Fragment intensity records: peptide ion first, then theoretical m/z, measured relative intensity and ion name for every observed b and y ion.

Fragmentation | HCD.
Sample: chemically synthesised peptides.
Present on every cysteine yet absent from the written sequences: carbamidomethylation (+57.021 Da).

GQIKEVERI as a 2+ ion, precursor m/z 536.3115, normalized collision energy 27
186.087	100	b2
299.171	25	b3
387.229	25	y6(2+)
443.771	50	y7(2+)
470.764	25	b8(2+)
516.314	25	y4
645.357	88	y5
773.452	100	y6
886.536	50	y7

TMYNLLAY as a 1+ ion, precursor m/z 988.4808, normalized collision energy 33
182.081	8	y1
233.095	60	b2
253.118	8	y2
396.159	28	b3
510.202	58	b4
623.286	100	b5
736.370	11	b6

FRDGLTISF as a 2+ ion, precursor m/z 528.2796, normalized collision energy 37
166.086	100	y1
253.118	72	y2
304.177	21	b2
345.682	3	b6(2+)
419.204	50	b3
445.740	2	b8(2+)
476.225	4	b4
589.309	15	b5
690.357	58	b6
803.441	21	b7
890.473	9	b8

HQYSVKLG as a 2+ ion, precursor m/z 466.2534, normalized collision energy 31
189.123	46	y2
266.125	100	b2
317.218	29	y3
416.287	3	y4
428.737	41	b7(2+)
429.188	32	b3
503.319	6	y5
516.220	36	b4
615.289	59	b5
666.382	12	y6
743.383	22	b6
794.441	5	y7